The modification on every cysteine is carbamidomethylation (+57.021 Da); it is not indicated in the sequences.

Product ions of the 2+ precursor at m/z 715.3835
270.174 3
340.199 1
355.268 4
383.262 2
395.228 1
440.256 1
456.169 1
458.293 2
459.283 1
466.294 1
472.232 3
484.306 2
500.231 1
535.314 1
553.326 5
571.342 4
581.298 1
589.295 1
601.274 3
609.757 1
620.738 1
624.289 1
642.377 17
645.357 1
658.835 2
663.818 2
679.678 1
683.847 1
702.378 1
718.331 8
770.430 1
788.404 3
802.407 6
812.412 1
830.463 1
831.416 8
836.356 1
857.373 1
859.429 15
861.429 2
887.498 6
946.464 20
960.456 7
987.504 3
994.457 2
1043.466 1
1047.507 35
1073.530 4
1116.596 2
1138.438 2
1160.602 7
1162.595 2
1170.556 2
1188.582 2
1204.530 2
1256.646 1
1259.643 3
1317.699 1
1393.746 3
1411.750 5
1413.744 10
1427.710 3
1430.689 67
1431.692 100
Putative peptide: IGVITSGCPSPTLK 0.99
Modifications: only the fixed ones
Molecular formula: C62H108N16O20S
Calculated monoisotopic mass: 1428.7647 Da
Mass error: -8.5 ppm
Share of listed intensity explained: 31%
Cleavages seen: 9 of 13
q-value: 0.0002
Protein's organism: Periconia digitata
Ions assigned:
  458.293 y4
  642.377 y6
  802.407 y7
  859.429 y8
  946.464 y9
  1047.507 y10
  1160.602 y11
  1259.643 y12
  658.835 y13++
  383.262 b4
  484.306 b5
  571.342 b6
  466.294 b5-H2O
  553.326 b6-H2O
  355.268 a4
Looks chimeric with: EVDVGVEGGAEALGK [z=2] - b5 500.231, y8 702.378, y9 831.416, y11 987.504

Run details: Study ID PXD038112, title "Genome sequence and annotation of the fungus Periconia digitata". The sample analysed here came from Periconia digitata. Sample details: strain: Y3 (CNCM I-4278); material: mycelium. Protease for the digest: trypsin. Run on timsTOF Pro.